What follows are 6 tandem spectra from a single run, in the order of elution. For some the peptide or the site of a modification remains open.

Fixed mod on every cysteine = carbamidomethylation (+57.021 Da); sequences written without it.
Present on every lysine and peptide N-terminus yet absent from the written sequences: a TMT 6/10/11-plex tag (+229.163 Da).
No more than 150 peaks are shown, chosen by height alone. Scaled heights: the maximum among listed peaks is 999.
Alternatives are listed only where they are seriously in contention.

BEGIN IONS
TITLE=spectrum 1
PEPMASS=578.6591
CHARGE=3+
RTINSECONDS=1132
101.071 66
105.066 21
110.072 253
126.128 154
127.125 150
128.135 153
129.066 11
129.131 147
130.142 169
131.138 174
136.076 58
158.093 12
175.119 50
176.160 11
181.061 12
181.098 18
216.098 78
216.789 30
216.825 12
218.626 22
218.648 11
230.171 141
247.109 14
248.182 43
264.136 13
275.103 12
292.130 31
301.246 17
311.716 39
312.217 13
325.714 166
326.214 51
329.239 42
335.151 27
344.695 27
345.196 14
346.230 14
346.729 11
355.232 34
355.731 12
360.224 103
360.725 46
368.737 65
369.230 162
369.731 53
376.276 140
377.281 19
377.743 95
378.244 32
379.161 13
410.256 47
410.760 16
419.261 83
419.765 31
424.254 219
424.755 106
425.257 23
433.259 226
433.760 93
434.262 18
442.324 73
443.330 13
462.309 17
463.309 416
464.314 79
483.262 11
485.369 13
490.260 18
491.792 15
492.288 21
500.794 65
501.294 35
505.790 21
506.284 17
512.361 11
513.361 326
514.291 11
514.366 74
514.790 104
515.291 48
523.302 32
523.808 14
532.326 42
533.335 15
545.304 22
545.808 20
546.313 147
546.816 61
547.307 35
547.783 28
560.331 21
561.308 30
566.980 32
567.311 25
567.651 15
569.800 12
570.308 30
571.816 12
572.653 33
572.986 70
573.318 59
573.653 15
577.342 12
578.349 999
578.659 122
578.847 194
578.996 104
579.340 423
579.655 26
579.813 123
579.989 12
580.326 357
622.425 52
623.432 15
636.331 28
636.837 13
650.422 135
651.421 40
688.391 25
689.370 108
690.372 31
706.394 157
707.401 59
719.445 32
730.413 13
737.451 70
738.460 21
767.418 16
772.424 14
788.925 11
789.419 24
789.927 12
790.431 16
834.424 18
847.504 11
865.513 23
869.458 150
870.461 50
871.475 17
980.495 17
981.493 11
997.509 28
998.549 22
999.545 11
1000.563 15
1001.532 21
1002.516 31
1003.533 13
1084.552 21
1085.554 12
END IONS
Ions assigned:
- 376.276: y1
- 463.309: y2
- 706.394: y4
- 869.458: y5
- 997.509: y6
- 1084.552: y7
- 329.239: b1
- 442.324: b2
- 513.361: b3
- 650.422: b4
- 325.714: b4++
- 737.451: b5
- 369.230: b5++
- 865.513: b6
- 433.259: b6++
- 514.790: b7++
- 636.331: b9++
- 561.308: y3-NH3
- 689.370: y4-NH3
- 344.695: y4-H2O++
- 980.495: y6-NH3
- 490.260: y6-H2O++
- 719.445: b5-H2O
- 360.224: b5-H2O++
- 847.504: b6-H2O
- 424.254: b6-H2O++
- 505.790: b7-H2O++
- 570.308: b8-NH3++
- 301.246: a1
- 485.369: a3
- 622.425: a4
- 572.653: precursor-H2O+++
- 572.986: precursor-NH3+++
- 578.659: precursor+++
- 216.098: int. SQ
- 264.136: int. QY-CO
- 292.130: int. QY
- 379.161: int. SQY
- 101.071: Q immonium
- 110.072: H immonium
- 136.076: Y immonium
- 230.171: cleaved tag
- 126.128: tag reporter
- 127.125: tag reporter
- 128.135: tag reporter
- 129.131: tag reporter
- 130.142: tag reporter
- 131.138: tag reporter
- 326.214: b4++ isotope
- 345.196: y4-H2O++ isotope
- 360.725: b5-H2O++ isotope
- 369.731: b5++ isotope
- 377.281: y1 isotope
- 424.755: b6-H2O++ isotope
- 425.257: b6-H2O++ 2nd isotope
- 433.760: b6++ isotope
- 434.262: b6++ 2nd isotope
- 443.330: b2 isotope
- 464.314: y2 isotope
- 514.366: b3 isotope
- 515.291: b7++ isotope
- 573.318: precursor-NH3+++ isotope
- 573.653: precursor-NH3+++ 2nd isotope
- 578.996: precursor+++ isotope
- 623.432: a4 isotope
- 636.837: b9++ isotope
- 651.421: b4 isotope
- 690.372: y4-NH3 isotope
- 707.401: y4 isotope
- 738.460: b5 isotope
- 870.461: y5 isotope
- 981.493: y6-NH3 isotope
- 1085.554: y7 isotope
Proposed peptides: {"VIAHSQYQN(+0.98)SK": 0.98}
Theoretical neutral mass: 1732.9514 Da

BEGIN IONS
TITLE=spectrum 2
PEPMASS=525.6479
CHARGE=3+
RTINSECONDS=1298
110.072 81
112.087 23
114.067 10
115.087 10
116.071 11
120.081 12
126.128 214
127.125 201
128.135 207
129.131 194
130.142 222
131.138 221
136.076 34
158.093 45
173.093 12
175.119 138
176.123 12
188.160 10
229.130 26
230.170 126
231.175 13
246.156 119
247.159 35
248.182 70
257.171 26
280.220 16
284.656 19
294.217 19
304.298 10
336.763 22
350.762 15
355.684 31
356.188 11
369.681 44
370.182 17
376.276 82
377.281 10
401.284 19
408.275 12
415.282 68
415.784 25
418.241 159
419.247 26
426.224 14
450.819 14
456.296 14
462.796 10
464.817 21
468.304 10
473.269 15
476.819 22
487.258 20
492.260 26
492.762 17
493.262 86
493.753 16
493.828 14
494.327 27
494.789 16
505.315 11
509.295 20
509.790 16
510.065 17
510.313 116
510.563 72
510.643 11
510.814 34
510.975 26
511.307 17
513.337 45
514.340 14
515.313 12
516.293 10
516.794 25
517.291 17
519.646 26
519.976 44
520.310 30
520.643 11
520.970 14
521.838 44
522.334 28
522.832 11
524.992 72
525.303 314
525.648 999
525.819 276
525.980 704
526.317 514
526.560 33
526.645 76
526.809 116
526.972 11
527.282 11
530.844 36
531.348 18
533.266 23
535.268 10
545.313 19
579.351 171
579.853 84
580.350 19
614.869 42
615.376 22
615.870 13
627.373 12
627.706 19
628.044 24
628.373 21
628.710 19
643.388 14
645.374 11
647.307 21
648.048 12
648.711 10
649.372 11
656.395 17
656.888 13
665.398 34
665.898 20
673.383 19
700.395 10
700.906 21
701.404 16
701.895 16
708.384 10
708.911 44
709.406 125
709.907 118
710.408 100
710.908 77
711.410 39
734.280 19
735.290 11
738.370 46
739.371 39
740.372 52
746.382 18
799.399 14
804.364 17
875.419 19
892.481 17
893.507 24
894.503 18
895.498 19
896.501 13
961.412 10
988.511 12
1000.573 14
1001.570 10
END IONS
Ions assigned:
- 175.119: y1
- 246.156: y2
- 418.241: y4
- 533.266: y5
- 647.307: y6
- 746.382: y7
- 875.419: y8
- 988.511: y9
- 294.217: b1++
- 350.762: b2++
- 415.282: b3++
- 464.817: b4++
- 521.838: b5++
- 579.351: b6++
- 614.869: b7++
- 665.398: b8++
- 700.906: b9++
- 158.093: y1-NH3
- 229.130: y2-NH3
- 456.296: b4-NH3++
- 656.395: b8-H2O++
- 656.888: b8-NH3++
- 519.646: precursor-H2O+++
- 519.976: precursor-NH3+++
- 525.648: precursor+++
- 112.087: R-NH3 immonium
- 230.170: cleaved tag
- 126.128: tag reporter
- 127.125: tag reporter
- 128.135: tag reporter
- 129.131: tag reporter
- 130.142: tag reporter
- 131.138: tag reporter
- 176.123: y1 isotope
- 231.175: cleaved tag isotope
- 247.159: y2 isotope
- 415.784: b3++ isotope
- 419.247: y4 isotope
- 520.310: precursor-NH3+++ isotope
- 520.643: precursor-NH3+++ 2nd isotope
- 525.980: precursor+++ isotope
- 526.317: precursor+++ 2nd isotope
- 579.853: b6++ isotope
- 580.350: b6++ 2nd isotope
- 615.376: b7++ isotope
- 665.898: b8++ isotope
- 701.404: b9++ isotope
Proposed peptides: {"KIEVNN(+0.98)ATAR": 0.99}
Theoretical neutral mass: 1573.9194 Da

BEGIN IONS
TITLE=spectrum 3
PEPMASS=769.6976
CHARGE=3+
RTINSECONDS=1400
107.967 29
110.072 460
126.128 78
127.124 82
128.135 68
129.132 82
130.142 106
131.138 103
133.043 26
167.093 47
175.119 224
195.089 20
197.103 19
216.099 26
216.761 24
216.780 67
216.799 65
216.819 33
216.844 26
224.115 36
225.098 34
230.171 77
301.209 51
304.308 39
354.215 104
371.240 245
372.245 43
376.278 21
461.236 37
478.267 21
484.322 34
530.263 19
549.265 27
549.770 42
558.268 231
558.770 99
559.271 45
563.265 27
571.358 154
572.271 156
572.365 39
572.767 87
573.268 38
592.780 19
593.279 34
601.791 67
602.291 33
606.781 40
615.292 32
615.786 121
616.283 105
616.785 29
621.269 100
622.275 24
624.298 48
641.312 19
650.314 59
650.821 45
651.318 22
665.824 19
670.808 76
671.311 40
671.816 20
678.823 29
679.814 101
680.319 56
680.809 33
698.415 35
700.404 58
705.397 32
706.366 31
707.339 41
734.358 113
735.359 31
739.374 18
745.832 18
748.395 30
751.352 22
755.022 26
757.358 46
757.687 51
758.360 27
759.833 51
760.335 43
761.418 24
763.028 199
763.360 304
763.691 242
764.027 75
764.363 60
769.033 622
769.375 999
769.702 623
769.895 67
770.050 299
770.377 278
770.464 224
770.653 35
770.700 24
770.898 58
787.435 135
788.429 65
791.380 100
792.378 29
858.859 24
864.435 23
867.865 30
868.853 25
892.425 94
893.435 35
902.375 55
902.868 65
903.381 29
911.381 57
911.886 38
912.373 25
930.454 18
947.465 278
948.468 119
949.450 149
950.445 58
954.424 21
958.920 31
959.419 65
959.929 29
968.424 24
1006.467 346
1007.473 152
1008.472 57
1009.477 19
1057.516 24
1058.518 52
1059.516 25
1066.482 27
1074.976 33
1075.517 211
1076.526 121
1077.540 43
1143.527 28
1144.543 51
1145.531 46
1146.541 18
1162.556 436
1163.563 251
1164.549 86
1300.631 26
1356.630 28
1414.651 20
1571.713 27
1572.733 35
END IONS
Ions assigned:
- 175.119: y1
- 371.240: y3
- 484.322: y4
- 571.358: y5
- 700.404: y6
- 787.435: y7
- 947.465: y8
- 1075.517: y9
- 1162.556: y10
- 650.314: y11++
- 1356.630: y12
- 678.823: y12++
- 707.339: y13++
- 1571.713: y15
- 301.209: b1
- 461.236: b2
- 621.269: b3
- 734.358: b4
- 791.380: b5
- 892.425: b6
- 949.450: b7
- 1006.467: b8
- 1143.527: b9
- 572.271: b9++
- 615.786: b10++
- 679.814: b11++
- 759.833: b12++
- 867.865: b14++
- 911.381: b15++
- 354.215: y3-NH3
- 930.454: y8-NH3
- 1057.516: y9-H2O
- 1144.543: y10-H2O
- 1145.531: y10-NH3
- 641.312: y11-H2O++
- 563.265: b9-H2O++
- 606.781: b10-H2O++
- 670.808: b11-H2O++
- 858.859: b14-H2O++
- 902.375: b15-H2O++
- 958.920: b16-H2O++
- 959.419: b16-NH3++
- 593.279: a3
- 864.435: a6
- 763.028: precursor-H2O+++
- 763.360: precursor-NH3+++
- 769.033: precursor+++
- 167.093: int. GH-CO
- 195.089: int. GH
- 197.103: int. HS-CO
- 216.099: int. SQ
- 225.098: int. HS
- 110.072: H immonium
- 133.043: C(cam) immonium
- 230.171: cleaved tag
- 126.128: tag reporter
- 127.124: tag reporter
- 128.135: tag reporter
- 129.132: tag reporter
- 130.142: tag reporter
- 131.138: tag reporter
- 372.245: y3 isotope
- 572.365: y5 isotope
- 572.767: b9++ isotope
- 573.268: b9++ 2nd isotope
- 616.283: b10++ isotope
- 616.785: b10++ 2nd isotope
- 622.275: b3 isotope
- 650.821: y11++ isotope
- 651.318: y11++ 2nd isotope
- 671.311: b11-H2O++ isotope
- 671.816: b11-H2O++ 2nd isotope
- 680.319: b11++ isotope
- 735.359: b4 isotope
- 760.335: b12++ isotope
- 763.691: precursor-NH3+++ isotope
- 764.027: precursor-NH3+++ 2nd isotope
- 764.363: precursor-NH3+++ 3rd isotope
- 792.378: b5 isotope
- 893.435: b6 isotope
- 911.886: b15++ isotope
- 948.468: y8 isotope
- 959.929: b16-NH3++ isotope
- 1007.473: b8 isotope
- 1008.472: b8 2nd isotope
- 1009.477: b8 3rd isotope
- 1058.518: y9-H2O isotope
- 1059.516: y9-H2O 2nd isotope
- 1076.526: y9 isotope
- 1146.541: y10-NH3 isotope
- 1163.563: y10 isotope
Proposed peptides: {"ACCIGTGGHSQCSESLPVR via the M+2 peak": 0.99}
Theoretical neutral mass: 2304.0612 Da

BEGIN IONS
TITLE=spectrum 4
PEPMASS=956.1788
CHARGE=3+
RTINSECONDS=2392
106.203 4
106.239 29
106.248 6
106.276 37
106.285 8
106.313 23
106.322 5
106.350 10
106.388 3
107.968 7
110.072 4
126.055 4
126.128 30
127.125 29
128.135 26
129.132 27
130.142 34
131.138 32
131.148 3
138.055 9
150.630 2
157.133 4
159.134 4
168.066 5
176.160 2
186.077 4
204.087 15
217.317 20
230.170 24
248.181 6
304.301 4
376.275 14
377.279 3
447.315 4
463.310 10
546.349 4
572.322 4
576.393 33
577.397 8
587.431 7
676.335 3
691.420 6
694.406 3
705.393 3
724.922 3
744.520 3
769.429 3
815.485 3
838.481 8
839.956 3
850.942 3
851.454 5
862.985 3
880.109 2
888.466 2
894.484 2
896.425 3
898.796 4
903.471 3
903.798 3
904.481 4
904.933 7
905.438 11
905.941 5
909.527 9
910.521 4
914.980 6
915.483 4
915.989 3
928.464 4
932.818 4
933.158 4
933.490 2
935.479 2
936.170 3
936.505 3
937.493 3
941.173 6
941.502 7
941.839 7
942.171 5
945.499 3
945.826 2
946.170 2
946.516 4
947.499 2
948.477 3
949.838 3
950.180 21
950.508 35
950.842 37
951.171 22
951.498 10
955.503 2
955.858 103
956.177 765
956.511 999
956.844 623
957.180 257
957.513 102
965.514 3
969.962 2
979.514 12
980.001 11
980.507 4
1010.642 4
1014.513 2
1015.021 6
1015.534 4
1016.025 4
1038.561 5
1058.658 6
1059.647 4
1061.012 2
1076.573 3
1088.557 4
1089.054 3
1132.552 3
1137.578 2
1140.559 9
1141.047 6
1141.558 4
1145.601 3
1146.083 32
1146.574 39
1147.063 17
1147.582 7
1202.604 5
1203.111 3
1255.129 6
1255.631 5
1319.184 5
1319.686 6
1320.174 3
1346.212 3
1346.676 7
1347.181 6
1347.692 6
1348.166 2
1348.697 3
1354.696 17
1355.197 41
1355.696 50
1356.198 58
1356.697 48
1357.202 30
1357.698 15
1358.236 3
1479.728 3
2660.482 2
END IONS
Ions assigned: none made
Proposed peptides: unassigned

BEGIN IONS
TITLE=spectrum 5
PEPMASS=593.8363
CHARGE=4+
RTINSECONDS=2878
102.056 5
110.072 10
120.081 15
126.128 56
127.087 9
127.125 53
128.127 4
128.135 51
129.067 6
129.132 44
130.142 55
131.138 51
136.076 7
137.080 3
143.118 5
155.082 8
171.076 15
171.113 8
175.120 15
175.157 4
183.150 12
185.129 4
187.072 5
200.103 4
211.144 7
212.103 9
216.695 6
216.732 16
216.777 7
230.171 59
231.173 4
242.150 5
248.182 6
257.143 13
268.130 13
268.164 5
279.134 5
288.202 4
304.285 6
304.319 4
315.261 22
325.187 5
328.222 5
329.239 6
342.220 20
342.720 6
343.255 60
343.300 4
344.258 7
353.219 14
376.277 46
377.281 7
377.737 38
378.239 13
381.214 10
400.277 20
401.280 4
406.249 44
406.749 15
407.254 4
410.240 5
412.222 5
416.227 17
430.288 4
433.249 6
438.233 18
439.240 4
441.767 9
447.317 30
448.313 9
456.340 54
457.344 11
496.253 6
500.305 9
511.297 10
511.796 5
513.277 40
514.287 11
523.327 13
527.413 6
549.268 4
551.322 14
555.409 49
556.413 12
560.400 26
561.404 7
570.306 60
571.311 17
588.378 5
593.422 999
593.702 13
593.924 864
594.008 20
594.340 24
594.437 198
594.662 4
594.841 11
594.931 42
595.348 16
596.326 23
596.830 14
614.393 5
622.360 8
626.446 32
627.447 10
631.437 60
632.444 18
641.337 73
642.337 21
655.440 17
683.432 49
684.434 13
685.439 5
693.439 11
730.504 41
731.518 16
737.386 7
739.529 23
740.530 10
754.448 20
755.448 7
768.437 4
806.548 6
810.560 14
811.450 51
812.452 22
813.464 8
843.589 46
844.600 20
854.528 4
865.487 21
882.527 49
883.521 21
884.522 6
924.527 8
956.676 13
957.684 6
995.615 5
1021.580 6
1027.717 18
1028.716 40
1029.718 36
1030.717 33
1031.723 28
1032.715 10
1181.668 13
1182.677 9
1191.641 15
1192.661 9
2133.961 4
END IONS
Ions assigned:
- 175.120: y1
- 416.227: y4
- 513.277: y5
- 257.143: y5++
- 570.306: y6
- 641.337: y7
- 811.450: y9
- 924.527: y10
- 1021.580: y11
- 511.297: y11++
- 1191.641: y13
- 596.326: y13++
- 400.277: b2
- 683.432: b5
- 882.527: b8
- 995.615: b9
- 1181.668: b11
- 200.103: y4-NH3++
- 496.253: y5-NH3
- 737.386: y8-NH3
- 655.440: a5
- 854.528: a8
- 242.150: int. GIA
- 268.130: int. P(+15.99)GP
- 268.164: int. GPL
- 325.187: int. GPLG
- 381.214: int. P(+15.99)GPL
- 412.222: int. P(+15.99)GIAG
- 438.233: int. P(+15.99)GPLG
- 551.322: int. P(+15.99)GPLGI
- 102.056: E immonium
- 230.171: cleaved tag
- 126.128: tag reporter
- 127.125: tag reporter
- 128.127: tag reporter
- 128.135: tag reporter
- 129.132: tag reporter
- 130.142: tag reporter
- 131.138: tag reporter
- 231.173: cleaved tag isotope
- 401.280: b2 isotope
- 439.240: int. P(+15.99)GPLG isotope
- 511.796: y11++ isotope
- 571.311: y6 isotope
- 596.830: y13++ isotope
- 642.337: y7 isotope
- 684.434: b5 isotope
- 685.439: b5 2nd isotope
- 812.452: y9 isotope
- 1182.677: b11 isotope
Proposed peptides: {"GLP(+15.99)GIAGALGEP(+15.99)GPLGIAGPP(+15.99)GAR": 0.70}

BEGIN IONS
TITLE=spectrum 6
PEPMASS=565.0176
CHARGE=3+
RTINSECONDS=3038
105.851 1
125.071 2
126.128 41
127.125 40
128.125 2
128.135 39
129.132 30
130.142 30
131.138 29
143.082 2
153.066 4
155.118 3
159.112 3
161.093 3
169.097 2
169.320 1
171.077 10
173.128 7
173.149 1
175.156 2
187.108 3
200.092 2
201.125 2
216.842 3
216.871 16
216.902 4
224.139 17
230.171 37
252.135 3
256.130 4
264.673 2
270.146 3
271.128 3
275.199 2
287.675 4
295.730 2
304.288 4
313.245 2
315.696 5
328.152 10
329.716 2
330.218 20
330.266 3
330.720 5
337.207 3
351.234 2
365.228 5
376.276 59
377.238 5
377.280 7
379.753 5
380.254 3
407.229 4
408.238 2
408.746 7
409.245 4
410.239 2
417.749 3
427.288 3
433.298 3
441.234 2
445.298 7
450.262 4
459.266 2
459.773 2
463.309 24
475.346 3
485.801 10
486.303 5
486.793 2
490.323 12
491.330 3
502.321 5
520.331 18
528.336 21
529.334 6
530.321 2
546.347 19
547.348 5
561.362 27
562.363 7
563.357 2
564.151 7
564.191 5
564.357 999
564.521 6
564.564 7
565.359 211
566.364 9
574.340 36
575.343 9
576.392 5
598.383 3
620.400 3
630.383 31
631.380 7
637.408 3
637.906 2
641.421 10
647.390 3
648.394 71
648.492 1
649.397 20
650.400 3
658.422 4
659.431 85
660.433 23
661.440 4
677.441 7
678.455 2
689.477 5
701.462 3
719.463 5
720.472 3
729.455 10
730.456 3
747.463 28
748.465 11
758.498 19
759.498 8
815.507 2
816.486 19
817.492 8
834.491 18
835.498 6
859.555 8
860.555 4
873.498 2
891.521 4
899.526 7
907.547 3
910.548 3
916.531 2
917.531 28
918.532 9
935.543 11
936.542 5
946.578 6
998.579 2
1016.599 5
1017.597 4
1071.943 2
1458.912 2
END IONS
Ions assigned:
- 376.276: y1
- 463.309: y2
- 546.347: y3
- 659.431: y4
- 330.218: y4++
- 758.498: y5
- 379.753: y5++
- 859.555: y6
- 946.578: y7
- 377.238: b1
- 490.323: b2
- 561.362: b3
- 648.394: b4
- 747.463: b5
- 834.491: b6
- 935.543: b7
- 445.298: y2-H2O
- 528.336: y3-H2O
- 264.673: y3-H2O++
- 641.421: y4-H2O
- 630.383: b4-H2O
- 729.455: b5-H2O
- 816.486: b6-H2O
- 917.531: b7-H2O
- 1016.599: b8-H2O
- 620.400: a4
- 719.463: a5
- 907.547: a7
- 143.082: int. T(-18.01)S-CO
- 153.066: int. T(-18.01)S-H2O
- 159.112: int. SV-CO
- 169.097: int. SV-H2O
- 171.077: int. T(-18.01)S
- 173.128: int. TV-CO
- 187.108: int. SV
- 201.125: int. TV
- 230.171: cleaved tag
- 126.128: tag reporter
- 127.125: tag reporter
- 128.125: tag reporter
- 128.135: tag reporter
- 129.132: tag reporter
- 130.142: tag reporter
- 131.138: tag reporter
- 330.720: y4++ isotope
- 377.280: y1 isotope
- 380.254: y5++ isotope
- 491.330: b2 isotope
- 547.348: y3 isotope
- 562.363: b3 isotope
- 649.397: b4 isotope
- 650.400: b4 2nd isotope
- 660.433: y4 isotope
- 661.440: y4 2nd isotope
- 720.472: a5 isotope
- 730.456: b5-H2O isotope
- 748.465: b5 isotope
- 759.498: y5 isotope
- 817.492: b6-H2O isotope
- 835.498: b6 isotope
- 860.555: y6 isotope
- 918.532: b7-H2O isotope
- 936.542: b7 isotope
- 1017.597: b8-H2O isotope
Proposed peptides: {"FLASVSTVLT(-18.01)SK": 0.75, "FLASVSTVLTS(-18.01)K": 0.15}
Same sequence; the site is what is uncertain.

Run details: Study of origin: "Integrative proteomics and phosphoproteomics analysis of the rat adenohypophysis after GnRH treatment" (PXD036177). The sample originates from Rattus norvegicus. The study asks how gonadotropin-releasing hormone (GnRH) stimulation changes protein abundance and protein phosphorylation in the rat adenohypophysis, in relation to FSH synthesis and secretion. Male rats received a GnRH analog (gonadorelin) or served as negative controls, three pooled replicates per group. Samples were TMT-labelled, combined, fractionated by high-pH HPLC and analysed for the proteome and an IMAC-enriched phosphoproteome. Recorded for this sample: material: adenohypophysis; multiplexed conditions: negative control and GnRH (gonadorelin) treated. Digestion: trypsin. The mass spectrometer used was Q Exactive HF, with HCD as the fragmentation method.